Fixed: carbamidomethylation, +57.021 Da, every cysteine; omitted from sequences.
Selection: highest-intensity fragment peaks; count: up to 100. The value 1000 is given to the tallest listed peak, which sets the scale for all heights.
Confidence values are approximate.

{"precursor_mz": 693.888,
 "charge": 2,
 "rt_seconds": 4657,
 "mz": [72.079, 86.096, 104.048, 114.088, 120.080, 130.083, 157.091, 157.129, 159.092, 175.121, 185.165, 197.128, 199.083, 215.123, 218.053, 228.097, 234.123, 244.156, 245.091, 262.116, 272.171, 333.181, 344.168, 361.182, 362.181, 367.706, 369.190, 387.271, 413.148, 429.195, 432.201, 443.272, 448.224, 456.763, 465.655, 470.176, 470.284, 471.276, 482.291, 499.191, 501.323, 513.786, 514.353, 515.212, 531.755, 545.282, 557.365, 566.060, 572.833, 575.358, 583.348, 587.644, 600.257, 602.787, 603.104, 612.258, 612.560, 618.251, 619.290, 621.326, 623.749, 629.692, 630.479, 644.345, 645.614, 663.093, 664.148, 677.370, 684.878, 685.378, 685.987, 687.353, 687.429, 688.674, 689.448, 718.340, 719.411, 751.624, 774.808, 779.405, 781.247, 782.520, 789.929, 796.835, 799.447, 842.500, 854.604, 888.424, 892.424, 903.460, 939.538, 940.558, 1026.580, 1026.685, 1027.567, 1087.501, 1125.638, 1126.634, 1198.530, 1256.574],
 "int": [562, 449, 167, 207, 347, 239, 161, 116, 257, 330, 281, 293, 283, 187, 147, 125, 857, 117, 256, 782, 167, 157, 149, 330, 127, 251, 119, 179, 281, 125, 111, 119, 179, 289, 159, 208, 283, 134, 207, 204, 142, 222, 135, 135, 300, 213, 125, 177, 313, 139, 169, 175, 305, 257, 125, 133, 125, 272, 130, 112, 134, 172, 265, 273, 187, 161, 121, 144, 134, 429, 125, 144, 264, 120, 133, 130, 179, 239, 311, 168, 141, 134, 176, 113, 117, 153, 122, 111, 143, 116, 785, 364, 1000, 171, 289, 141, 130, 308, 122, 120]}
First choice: NFVSPPNMIVIR [very likely, 90%]
Modified residues: none; Elemental formula: C63H103N17O16S; Bonds covered: 6 of 11; From protein: protein-synthesizing GTPase (L484_027155, W9SQ95); Location: 241-252; Stretches of unproven order: N1-F2, P6-I9, V10-I11
Peak annotations:
mz,ion
1026.580,y9
234.123,a2
939.538,y8
262.116,b2
72.079,Imm-V
86.096,Imm-L/I
685.378,prec-NH3^2
120.080,Imm-F
175.121,y1
361.182,b3
470.284,y8^2
245.091,b2-NH3
513.786,y9^2
545.282,b5
448.224,b4
387.271,y3
842.500,y7
684.878,prec-H2O^2
1125.638,y10

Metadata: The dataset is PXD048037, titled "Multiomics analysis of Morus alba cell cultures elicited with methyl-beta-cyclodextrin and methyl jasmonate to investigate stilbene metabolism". Sample organism: Morus alba. Recorded for this sample: material: suspension culture cells; extract: total protein, phenol extraction, tryptic digest. The protein sample was treated with trypsin for digestion. Acquired on 6550 iFunnel Q-TOF LC/MS with CID.